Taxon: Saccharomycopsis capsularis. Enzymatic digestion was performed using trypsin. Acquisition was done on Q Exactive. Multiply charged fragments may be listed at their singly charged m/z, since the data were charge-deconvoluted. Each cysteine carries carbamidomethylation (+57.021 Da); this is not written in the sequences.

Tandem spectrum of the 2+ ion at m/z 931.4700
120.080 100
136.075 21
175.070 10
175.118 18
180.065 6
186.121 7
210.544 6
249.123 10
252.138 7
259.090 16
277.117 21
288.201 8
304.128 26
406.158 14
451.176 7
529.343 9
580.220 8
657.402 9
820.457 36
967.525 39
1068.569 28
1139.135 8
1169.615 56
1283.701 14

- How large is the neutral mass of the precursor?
  (m/z − 1.00728) × 2 = 1860.925 Da.

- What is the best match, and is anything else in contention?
    SSFEELTTFYQQILR (prob. 0.99)

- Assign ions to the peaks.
  imm F = 120.080 | imm Y = 136.075 | b2 = 175.070 | y1 = 175.118 | internal TF = 249.123 | internal EE = 259.090 | internal FE = 277.117 | y2 = 288.201 | b3-H2O = 304.128 | internal FEE = 406.158 | b4 = 451.176 | y4 = 529.343 | b5 = 580.220 | y5 = 657.402 | y6 = 820.457 | y7 = 967.525 | y8 = 1068.569 | y9 = 1169.615

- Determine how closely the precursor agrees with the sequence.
  Calc. m/z 931.4702, error -0.2 ppm.